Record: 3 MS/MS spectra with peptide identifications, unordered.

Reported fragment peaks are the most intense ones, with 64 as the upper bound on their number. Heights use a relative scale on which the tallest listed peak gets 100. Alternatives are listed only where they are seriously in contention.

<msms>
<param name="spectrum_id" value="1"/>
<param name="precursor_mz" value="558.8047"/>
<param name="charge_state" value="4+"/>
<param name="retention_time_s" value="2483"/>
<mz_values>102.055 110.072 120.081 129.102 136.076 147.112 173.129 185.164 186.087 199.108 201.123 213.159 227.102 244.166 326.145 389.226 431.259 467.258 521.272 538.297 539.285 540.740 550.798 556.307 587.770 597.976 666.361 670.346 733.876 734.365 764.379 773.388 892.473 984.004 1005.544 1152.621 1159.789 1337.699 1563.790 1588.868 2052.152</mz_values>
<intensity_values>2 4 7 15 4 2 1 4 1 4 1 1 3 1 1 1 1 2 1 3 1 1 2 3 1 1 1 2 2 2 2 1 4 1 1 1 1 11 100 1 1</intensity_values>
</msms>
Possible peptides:
- VLNASAIPEGQFIDSKKASEK (near certain)
Calculated monoisotopic mass: 2231.1798 Da; Matched intensity: 84%
Peaks accounted for:
147.112  y(1)+
389.226  y(7)++
892.473  y(8)+
1005.544  y(9)+
1152.621  y(10)+
1337.699  y(12)+
733.876  y(13)++
1563.790  y(14)+
213.159  b(2)+
556.307  b(6)+
129.102  y(1)-H2O+
773.388  y(14)-H2O++
467.258  b(5)-H2O+
538.297  b(6)-H2O+
539.285  b(6)-NH3+
185.164  a(2)+
186.087  internal NA
199.108  internal PE-CO
227.102  internal PE
102.055  imm(E)
120.081  imm(F)

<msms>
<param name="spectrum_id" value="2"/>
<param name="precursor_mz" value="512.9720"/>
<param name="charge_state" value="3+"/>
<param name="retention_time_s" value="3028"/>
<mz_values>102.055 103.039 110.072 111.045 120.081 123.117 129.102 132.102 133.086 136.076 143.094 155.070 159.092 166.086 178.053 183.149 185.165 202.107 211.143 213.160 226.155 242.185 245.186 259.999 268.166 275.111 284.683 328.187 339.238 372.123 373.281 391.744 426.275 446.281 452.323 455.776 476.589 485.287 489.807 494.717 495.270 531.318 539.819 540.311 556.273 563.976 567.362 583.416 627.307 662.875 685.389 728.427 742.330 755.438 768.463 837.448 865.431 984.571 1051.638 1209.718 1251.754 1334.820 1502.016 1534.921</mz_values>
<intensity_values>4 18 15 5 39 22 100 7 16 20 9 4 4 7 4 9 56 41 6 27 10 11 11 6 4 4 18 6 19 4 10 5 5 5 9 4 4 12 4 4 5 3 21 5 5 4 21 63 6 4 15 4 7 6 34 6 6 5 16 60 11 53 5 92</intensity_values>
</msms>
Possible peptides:
- IVDPKDAGSAPLKIL (near certain)
Calculated monoisotopic mass: 1535.8923 Da; Matched intensity: 29%; Source protein: Filamin-B (Flnb, Q80X90); Protein's organism: Mus musculus
Peaks accounted for:
132.102  y(1)+
245.186  y(2)+
373.281  y(3)+
583.416  y(5)+
984.571  y(10)+
1209.718  y(12)+
662.875  y(13)++
213.160  b(2)+
328.187  b(3)+
426.275  y(9)-H2O++
268.166  b(5)-H2O++
865.431  b(9)-H2O+
185.165  a(2)+
339.238  internal PLK
452.323  internal PLKI
556.273  internal PKDAGS

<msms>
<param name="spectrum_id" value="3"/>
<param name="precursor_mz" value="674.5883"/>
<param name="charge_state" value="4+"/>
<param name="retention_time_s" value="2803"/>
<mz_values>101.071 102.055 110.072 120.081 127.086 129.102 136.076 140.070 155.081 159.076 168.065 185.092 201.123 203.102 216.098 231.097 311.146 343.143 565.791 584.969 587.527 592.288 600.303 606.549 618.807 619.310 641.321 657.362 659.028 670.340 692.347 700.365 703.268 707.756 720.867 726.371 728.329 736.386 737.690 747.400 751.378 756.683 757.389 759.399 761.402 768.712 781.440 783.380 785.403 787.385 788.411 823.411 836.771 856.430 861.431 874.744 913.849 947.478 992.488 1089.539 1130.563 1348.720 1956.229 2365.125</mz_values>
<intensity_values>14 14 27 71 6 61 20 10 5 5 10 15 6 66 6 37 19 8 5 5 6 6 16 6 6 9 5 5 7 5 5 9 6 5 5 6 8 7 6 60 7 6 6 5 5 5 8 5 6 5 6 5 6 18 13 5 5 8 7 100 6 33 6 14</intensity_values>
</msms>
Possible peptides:
- TESGATLTVKEDQVFPMNPPKYDK (very likely)
Calculated monoisotopic mass: 2694.3211 Da; Matched intensity: 54%; Source protein: Myosin-8 (Myh8, P13542); Protein's organism: Mus musculus
Peaks accounted for:
747.400  y(6)+
992.488  y(8)+
1089.539  y(9)+
618.807  y(10)++
231.097  b(2)+
129.102  y(1)-H2O+
203.102  a(2)+
201.123  internal TV
216.098  internal SGA
343.143  internal PMN
101.071  imm(Q)
102.055  imm(E)
120.081  imm(F)
136.076  imm(Y)

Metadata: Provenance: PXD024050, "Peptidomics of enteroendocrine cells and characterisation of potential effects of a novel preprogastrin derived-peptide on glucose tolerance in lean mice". The biological material was derived from Mus musculus. No digest: the peptides were measured without adding a protease. MS/MS acquired on Q Exactive.